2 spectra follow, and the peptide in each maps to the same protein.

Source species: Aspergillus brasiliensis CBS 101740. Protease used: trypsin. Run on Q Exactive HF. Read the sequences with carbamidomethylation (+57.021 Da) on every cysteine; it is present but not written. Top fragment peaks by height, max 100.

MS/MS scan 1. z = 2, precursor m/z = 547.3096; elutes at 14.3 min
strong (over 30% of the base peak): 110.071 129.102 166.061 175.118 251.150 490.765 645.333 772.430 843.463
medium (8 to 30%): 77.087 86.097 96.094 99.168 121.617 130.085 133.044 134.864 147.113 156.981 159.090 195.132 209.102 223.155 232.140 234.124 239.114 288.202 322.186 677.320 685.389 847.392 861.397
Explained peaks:
175.118,y1 +R
288.202,y2 +I
772.430,y7
843.463,y8 +A
490.765,y9^2 +H
251.150,b2 +IH
322.186,b3 +A
223.155,a2
209.102,internal HA
86.097,imm(L/I)
110.071,imm(H)
Sequence: IHASPSNVIR
Conf.: 99%

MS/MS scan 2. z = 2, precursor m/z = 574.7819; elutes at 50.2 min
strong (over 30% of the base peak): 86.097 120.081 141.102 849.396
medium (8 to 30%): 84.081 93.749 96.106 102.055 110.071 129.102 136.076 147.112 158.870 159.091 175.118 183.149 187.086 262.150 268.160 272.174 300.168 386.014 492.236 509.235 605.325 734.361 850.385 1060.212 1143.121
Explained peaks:
175.118,y1 +R
262.150,y2 +S
492.236,y4 +TE
605.325,y5 +L
734.361,y6 +E
849.396,y7 +D
300.168,b2 +LW
509.235,y8-18^2
272.174,a2
86.097,imm(L/I)
102.055,imm(E)
159.091,imm(W)
Sequence: LWDELTESR
Conf.: 99%

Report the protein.
Carrier domain-containing protein (ASPBRDRAFT_145702, A0A1L9UYG6).